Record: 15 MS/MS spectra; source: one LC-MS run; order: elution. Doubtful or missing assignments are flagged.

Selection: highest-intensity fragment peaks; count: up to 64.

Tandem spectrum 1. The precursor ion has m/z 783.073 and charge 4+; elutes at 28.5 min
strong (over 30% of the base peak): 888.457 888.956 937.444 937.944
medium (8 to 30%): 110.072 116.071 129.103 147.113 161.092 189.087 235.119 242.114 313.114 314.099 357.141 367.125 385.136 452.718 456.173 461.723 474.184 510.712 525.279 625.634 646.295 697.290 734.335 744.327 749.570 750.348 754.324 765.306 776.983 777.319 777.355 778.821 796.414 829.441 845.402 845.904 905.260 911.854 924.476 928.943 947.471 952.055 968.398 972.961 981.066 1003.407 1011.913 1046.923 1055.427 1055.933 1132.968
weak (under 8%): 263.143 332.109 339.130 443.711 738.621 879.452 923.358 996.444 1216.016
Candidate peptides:
#1 STSEDC[Carbamidomethyl]KDSSTETEHQLSSPGSSS[Phospho]PGHSK (likely, 65%)
#2 STSEDC[Carbamidomethyl]KDSSTETEHQLSSPGSS[Phospho]SPGHSK (long shot, 15%)
#3 STSEDC[Carbamidomethyl]KDSSTETEHQLSSPGS[Phospho]SSPGHSK (long shot, 10%)
Matched peaks (top candidate):
147.113 → y_1+
525.279 → y_5+
263.143 → y_5++
510.712 → y_10++
952.055 → y_26+++
981.066 → y_27+++
189.087 → b_2+
911.854 → b_16++
968.398 → b_17++
1011.913 → b_18++
1055.427 → b_19++
129.103 → y_1-H2O+
461.723 → y_10-H3PO4++
1046.923 → b_19-NH3++
161.092 → a_2+
778.821 → precursor-NH3++++
242.114 → int(SPG)
314.099 → int(SED-H2O)
332.109 → int(SED)
110.072 → imm H
1055.933 → b_19++ isotope

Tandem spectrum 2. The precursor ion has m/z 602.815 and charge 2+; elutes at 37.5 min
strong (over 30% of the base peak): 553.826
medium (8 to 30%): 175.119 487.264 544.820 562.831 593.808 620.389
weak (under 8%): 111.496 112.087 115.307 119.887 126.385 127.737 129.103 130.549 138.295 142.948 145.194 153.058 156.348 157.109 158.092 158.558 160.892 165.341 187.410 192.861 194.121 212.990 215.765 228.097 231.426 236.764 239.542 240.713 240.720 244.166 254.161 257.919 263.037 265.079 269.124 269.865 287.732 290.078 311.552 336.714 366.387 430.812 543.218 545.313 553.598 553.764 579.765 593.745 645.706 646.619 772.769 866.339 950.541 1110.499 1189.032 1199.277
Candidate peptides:
#1 RPLIAS[Phospho]PSQR (very likely, 90%)
Matched peaks:
175.119 → y_1+
487.264 → y_4+
254.161 → b_2+
157.109 → y_1-H2O+
158.092 → y_1-NH3+
950.541 → y_9-H3PO4+
620.389 → b_6-H3PO4+
553.826 → precursor-H3PO4++
593.808 → precursor-H2O++
112.087 → imm R-NH3

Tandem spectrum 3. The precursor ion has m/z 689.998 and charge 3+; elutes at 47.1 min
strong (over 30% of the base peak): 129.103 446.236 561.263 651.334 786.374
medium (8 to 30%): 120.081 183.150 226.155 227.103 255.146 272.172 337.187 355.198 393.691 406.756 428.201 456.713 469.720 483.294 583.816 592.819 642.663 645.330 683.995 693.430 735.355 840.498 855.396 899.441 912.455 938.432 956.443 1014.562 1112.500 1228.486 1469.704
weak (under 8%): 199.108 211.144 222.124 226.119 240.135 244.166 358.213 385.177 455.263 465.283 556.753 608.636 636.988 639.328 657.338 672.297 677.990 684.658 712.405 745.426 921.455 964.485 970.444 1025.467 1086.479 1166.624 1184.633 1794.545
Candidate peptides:
#1 KPEKPLFSSTS[Phospho]PQDSSPR (very likely, 95%)
Matched peaks:
272.172 → y_2+
446.236 → y_4+
561.263 → y_5+
786.374 → y_7+
393.691 → y_7++
1228.486 → y_11+
970.444 → y_17++
226.155 → b_2+
355.198 → b_3+
483.294 → b_4+
693.430 → b_6+
840.498 → b_7+
1014.562 → b_9+
855.396 → b_15++
255.146 → y_2-NH3+
672.297 → y_6-NH3+
385.177 → y_7-NH3++
428.201 → y_8-H3PO4++
956.443 → y_9-H3PO4+
921.455 → y_17-H3PO4++
337.187 → b_3-H2O+
465.283 → b_4-H2O+
455.263 → b_8-H2O++
1184.633 → b_11-H3PO4+
592.819 → b_11-H3PO4++
938.432 → b_17-H2O++
657.338 → precursor-H3PO4+++
683.995 → precursor-H2O+++
183.150 → int(PL-CO)
199.108 → int(PE-CO)
211.144 → int(PL)
226.119 → int(PQ)
227.103 → int(PE)
358.213 → int(PLF)
712.405 → int(PEKPLF)
120.081 → imm F

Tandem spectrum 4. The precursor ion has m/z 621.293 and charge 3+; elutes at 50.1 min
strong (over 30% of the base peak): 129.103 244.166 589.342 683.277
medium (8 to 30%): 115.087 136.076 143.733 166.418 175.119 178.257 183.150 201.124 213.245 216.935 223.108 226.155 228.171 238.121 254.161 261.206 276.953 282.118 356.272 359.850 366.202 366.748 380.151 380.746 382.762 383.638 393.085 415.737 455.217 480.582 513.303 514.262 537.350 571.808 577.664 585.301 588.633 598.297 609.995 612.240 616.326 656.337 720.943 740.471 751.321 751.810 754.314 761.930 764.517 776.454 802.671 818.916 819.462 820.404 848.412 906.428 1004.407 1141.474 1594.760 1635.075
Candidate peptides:
#1 RPKS[Phospho]PLVSYAASGGS[Phospho]PK (very likely, 85%)
#2 none of these (long shot, 15%)
Matched peaks:
244.166 → y_2+
612.240 → y_6+
683.277 → y_7+
754.314 → y_8+
1004.407 → y_10+
254.161 → b_2+
129.103 → y_1-H2O+
226.155 → y_2-H2O+
514.262 → y_6-H3PO4+
585.301 → y_7-H3PO4+
656.337 → y_8-H3PO4+
906.428 → y_10-H3PO4+
380.746 → b_7-H3PO4++
588.633 → precursor-H3PO4+++
136.076 → imm Y

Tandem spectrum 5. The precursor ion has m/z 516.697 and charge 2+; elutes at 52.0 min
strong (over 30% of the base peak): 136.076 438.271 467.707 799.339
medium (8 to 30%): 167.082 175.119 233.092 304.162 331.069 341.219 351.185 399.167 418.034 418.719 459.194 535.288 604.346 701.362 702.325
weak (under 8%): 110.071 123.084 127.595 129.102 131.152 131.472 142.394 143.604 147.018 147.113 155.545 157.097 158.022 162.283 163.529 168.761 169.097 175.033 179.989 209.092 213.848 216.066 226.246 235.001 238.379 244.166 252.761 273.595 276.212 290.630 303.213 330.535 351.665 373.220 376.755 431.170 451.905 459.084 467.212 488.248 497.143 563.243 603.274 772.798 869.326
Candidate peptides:
#1 YS[Phospho]PS[Phospho]PPPK (near certain, 99%)
Matched peaks:
147.113 → y_1+
244.166 → y_2+
341.219 → y_3+
438.271 → y_4+
702.325 → y_6+
351.665 → y_6++
869.326 → y_7+
331.069 → b_2+
129.102 → y_1-H2O+
604.346 → y_6-H3PO4+
233.092 → b_2-H3PO4+
497.143 → b_4-H3PO4+
467.707 → precursor-H3PO4++
136.076 → imm Y

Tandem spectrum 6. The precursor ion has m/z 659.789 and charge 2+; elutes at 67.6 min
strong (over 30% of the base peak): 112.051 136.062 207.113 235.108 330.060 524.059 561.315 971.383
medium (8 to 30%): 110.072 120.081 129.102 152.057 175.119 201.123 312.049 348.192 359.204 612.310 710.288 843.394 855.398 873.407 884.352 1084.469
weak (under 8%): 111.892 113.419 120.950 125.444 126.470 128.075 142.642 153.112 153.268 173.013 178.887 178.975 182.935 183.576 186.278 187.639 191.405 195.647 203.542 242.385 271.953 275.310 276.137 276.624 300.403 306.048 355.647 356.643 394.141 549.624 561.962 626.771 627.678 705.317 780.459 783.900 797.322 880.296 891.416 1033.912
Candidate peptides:
#1 SFISSSPSS[Phospho]PSR (likely, 80%)
#2 SFISSSPS[Phospho]SPSR (long shot, 20%)
Matched peaks (top candidate):
175.119 → y_1+
359.204 → y_3+
710.288 → y_6+
355.647 → y_6++
797.322 → y_7+
884.352 → y_8+
971.383 → y_9+
1084.469 → y_10+
235.108 → b_2+
348.192 → b_3+
612.310 → y_6-H3PO4+
873.407 → y_9-H3PO4+
207.113 → a_2+
120.081 → imm F

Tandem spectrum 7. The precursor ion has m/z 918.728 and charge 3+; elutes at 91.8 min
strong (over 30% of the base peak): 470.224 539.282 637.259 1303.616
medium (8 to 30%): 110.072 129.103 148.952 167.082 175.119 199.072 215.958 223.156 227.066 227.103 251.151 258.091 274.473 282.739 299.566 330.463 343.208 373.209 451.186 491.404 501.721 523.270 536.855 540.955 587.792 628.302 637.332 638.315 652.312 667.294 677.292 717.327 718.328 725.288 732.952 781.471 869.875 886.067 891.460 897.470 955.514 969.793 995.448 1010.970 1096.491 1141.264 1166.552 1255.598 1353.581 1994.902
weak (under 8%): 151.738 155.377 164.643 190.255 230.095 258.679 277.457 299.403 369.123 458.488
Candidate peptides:
#1 HIKEEPLS[Phospho]EEEPC[Carbamidomethyl]TSTAVPS[Phospho]PEK (very likely, 90%)
Matched peaks:
373.209 → y_3+
637.259 → y_5+
995.448 → y_9+
1096.491 → y_10+
1353.581 → y_12+
677.292 → y_12++
251.151 → b_2+
637.332 → b_5+
129.103 → y_1-H2O+
539.282 → y_5-H3PO4+
897.470 → y_9-H3PO4+
1255.598 → y_12-H3PO4+
628.302 → y_12-H3PO4++
523.270 → b_9-H3PO4++
587.792 → b_10-H3PO4++
1303.616 → b_11-H3PO4+
652.312 → b_11-H3PO4++
223.156 → a_2+
886.067 → precursor-H3PO4+++
227.103 → int(EP)
230.095 → int(PC[Carbamidomethyl]-CO)
258.091 → int(PC[Carbamidomethyl])
110.072 → imm H

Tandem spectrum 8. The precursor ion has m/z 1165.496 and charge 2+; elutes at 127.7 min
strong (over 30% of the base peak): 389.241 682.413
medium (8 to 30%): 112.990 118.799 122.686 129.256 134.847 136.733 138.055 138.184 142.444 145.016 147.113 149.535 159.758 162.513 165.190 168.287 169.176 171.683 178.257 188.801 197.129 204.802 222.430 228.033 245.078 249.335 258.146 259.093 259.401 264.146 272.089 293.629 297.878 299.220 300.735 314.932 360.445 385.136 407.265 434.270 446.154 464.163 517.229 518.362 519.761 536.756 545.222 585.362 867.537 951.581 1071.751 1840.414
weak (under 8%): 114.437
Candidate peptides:
#1 SSSDSVEEETVDS[Phospho]DTPPVLEK (toss-up, 45%)
#2 SSSDSVEEETVDSDT[Phospho]PPVLEK (long shot, 25%)
#3 SSSDSVEEET[Phospho]VDSDTPPVLEK (long shot, 15%)
#4 none of these (long shot, 15%)
Matched peaks (top candidate):
147.113 → y_1+
389.241 → y_3+
585.362 → y_5+
682.413 → y_6+
464.163 → b_5+
258.146 → y_2-H2O+
446.154 → b_5-H2O+
545.222 → b_6-H2O+
407.265 → int(PPVL)

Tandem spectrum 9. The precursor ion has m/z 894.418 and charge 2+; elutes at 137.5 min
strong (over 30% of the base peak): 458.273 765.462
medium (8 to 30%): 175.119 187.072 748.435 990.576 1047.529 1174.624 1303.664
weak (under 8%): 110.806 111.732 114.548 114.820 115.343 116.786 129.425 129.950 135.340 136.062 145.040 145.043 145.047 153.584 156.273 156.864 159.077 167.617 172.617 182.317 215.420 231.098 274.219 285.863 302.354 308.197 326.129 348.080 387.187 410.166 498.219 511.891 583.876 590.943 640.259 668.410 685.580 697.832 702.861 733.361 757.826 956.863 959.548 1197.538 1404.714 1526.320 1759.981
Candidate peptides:
#1 DAVTEDS[Phospho]PQPPLPSVR (near certain, 99%)
Matched peaks:
175.119 → y_1+
458.273 → y_4+
668.410 → y_6+
765.462 → y_7+
990.576 → y_9+
187.072 → b_2+
387.187 → b_4+
748.435 → y_7-NH3+
1174.624 → y_11-H3PO4+
1303.664 → y_12-H3PO4+
1404.714 → y_13-H3PO4+
702.861 → y_13-H3PO4++
498.219 → b_5-H2O+
159.077 → a_2+
231.098 → int(TE)
308.197 → int(PPL)

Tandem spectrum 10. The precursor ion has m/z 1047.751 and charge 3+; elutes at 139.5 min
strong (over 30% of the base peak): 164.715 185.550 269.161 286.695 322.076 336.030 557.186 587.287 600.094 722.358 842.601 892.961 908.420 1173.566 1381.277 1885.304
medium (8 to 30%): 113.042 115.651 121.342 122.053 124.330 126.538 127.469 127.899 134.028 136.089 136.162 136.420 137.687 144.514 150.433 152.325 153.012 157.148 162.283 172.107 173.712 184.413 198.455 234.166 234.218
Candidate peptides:
#1 NY[Phospho]AGEEEEEGSGSSEGFEPPAADGQFSGAR (long shot, 35%)
#2 NYAGEEEEEGSGSS[Phospho]EGFEPPAADGQFSGAR (long shot, 10%)
#3 NYAGEEEEEGS[Phospho]GSSEGFEPPAADGQFSGAR (long shot, 5%)
#4 NYAGEEEEEGSGS[Phospho]SEGFEPPAADGQFSGAR (long shot, 5%)
#5 none of these (toss-up, 45%)
Matched peaks (top candidate):
722.358 → y_7+
908.420 → y_9+
1173.566 → y_12+
587.287 → y_12++

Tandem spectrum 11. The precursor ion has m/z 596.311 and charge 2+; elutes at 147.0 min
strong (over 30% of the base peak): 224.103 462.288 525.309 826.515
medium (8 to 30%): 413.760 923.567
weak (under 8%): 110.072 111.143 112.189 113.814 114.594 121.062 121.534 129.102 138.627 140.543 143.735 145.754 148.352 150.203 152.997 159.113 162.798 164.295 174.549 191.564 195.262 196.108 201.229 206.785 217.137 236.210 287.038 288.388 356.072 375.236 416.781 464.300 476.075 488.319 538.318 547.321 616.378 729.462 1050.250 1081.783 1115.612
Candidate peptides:
#1 S[Phospho]TPPLQLLSR (toss-up, 50%)
#2 ST[Phospho]PPLQLLSR (toss-up, 45%)
Matched peaks (top candidate):
375.236 → y_3+
488.319 → y_4+
616.378 → y_5+
729.462 → y_6+
826.515 → y_7+
413.760 → y_7++
923.567 → y_8+
462.288 → y_8++
547.321 → precursor-H3PO4++

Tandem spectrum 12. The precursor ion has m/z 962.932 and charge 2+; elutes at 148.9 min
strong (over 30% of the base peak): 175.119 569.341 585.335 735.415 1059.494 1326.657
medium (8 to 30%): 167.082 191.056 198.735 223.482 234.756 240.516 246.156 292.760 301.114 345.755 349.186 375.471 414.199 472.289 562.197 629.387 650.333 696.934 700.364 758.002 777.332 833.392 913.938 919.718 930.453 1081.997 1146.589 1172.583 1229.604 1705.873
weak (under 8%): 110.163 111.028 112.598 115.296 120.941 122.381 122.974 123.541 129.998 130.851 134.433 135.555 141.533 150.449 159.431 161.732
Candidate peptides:
#1 SSGSLS[Phospho]PGLETEDPLEAR (toss-up, 40%)
#2 SSGS[Phospho]LSPGLETEDPLEAR (long shot, 35%)
#3 S[Phospho]SGSLSPGLETEDPLEAR (long shot, 20%)
Matched peaks (top candidate):
175.119 → y_1+
246.156 → y_2+
585.335 → y_5+
700.364 → y_6+
930.453 → y_8+
1059.494 → y_9+
1172.583 → y_10+
1229.604 → y_11+
1326.657 → y_12+
301.114 → b_4-H2O+
414.199 → b_5-H2O+
913.938 → precursor-H3PO4++

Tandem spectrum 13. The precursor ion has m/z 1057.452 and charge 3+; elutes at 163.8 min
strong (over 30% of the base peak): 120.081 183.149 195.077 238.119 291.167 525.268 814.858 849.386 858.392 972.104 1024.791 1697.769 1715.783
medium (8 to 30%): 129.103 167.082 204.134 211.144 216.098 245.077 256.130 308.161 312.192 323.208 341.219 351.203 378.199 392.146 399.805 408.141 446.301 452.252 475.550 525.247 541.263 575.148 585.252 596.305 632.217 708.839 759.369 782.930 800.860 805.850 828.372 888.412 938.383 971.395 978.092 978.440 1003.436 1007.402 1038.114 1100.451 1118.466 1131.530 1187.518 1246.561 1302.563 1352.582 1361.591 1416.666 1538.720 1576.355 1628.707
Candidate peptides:
#1 ASPITNDGEDEFVPS[Phospho]DGLDKDEYAFSSGK (likely, 80%)
#2 AS[Phospho]PITNDGEDEFVPSDGLDKDEYAFSSGK (long shot, 10%)
#3 ASPIT[Phospho]NDGEDEFVPSDGLDKDEYAFSSGK (long shot, 5%)
Matched peaks (top candidate):
204.134 → y_2+
291.167 → y_3+
378.199 → y_4+
525.268 → y_5+
596.305 → y_6+
759.369 → y_7+
888.412 → y_8+
1003.436 → y_9+
1131.530 → y_10+
1246.561 → y_11+
1416.666 → y_13+
708.839 → y_13++
256.130 → b_3+
129.103 → y_1-H2O+
800.860 → y_15-H3PO4++
1697.769 → y_16-H3PO4+
849.386 → y_16-H3PO4++
1187.518 → y_22-H3PO4++
1352.582 → y_25-H3PO4++
238.119 → b_3-H2O+
351.203 → b_4-H2O+
452.252 → b_5-H2O+
1024.791 → precursor-H3PO4+++
183.149 → int(PI-CO)
211.144 → int(PI)
216.098 → int(TN)
245.077 → int(ED)
312.192 → int(PIT)
392.146 → int(DEF)
408.141 → int(DEY)
541.263 → int(PITND)
120.081 → imm F

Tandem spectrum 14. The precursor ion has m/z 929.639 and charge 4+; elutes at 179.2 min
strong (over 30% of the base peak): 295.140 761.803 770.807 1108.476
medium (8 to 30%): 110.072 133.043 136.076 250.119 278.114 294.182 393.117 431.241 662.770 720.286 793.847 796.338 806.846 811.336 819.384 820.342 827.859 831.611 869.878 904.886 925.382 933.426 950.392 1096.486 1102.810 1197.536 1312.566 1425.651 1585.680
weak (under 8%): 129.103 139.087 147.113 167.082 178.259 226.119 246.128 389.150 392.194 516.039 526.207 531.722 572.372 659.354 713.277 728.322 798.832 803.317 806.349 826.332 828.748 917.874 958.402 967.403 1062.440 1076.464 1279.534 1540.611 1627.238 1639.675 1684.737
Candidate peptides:
#1 S[Phospho]PQPPVEEEDEHFDDTVVC[Carbamidomethyl]LDTYNC[Carbamidomethyl]DLHFK (near certain, 99%)
Matched peaks:
147.113 → y_1+
294.182 → y_2+
431.241 → y_3+
659.354 → y_5+
819.384 → y_6+
933.426 → y_7+
1096.486 → y_8+
1197.536 → y_9+
1312.566 → y_10+
1425.651 → y_11+
1585.680 → y_12+
1684.737 → y_13+
1108.476 → y_27+++
831.611 → y_27++++
393.117 → b_3+
129.103 → y_1-H2O+
167.082 → b_2-H3PO4+
295.140 → b_3-H3PO4+
392.194 → b_4-H3PO4+
917.874 → b_16-H3PO4++
967.403 → b_17-H3PO4++
925.382 → precursor-NH3++++
226.119 → int(PQ)
250.119 → int(YN-CO)
278.114 → int(YN)
389.150 → int(C[Carbamidomethyl]LD)
526.207 → int(C[Carbamidomethyl]DLH)
110.072 → imm H
133.043 → imm C(cam)
136.076 → imm Y

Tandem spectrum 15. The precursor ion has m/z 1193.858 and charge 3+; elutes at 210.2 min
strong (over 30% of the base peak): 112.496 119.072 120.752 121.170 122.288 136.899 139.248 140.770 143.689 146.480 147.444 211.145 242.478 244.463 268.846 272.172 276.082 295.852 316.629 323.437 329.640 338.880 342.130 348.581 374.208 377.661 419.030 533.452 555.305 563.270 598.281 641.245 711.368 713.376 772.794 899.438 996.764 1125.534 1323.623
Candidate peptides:
#1 ETAAQPLPLYDTPYEPEDEGAS[Phospho]PEGEGTPWPR (toss-up, 45%)
#2 ETAAQPLPLYDT[Phospho]PYEPEDEGASPEGEGTPWPR (long shot, 10%)
#3 none of these (toss-up, 45%)
Matched peaks (top candidate):
272.172 → y_2+
555.305 → y_4+
713.376 → y_6+
899.438 → y_8+
1125.534 → y_10+
563.270 → y_10++
598.281 → b_6+
711.368 → b_7+
342.130 → int(PED)
374.208 → int(PLY)

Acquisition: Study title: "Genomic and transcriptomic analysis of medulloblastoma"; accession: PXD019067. Source organism: Mus musculus. The proteins had been digested by trypsin. The data come from LTQ Orbitrap Elite.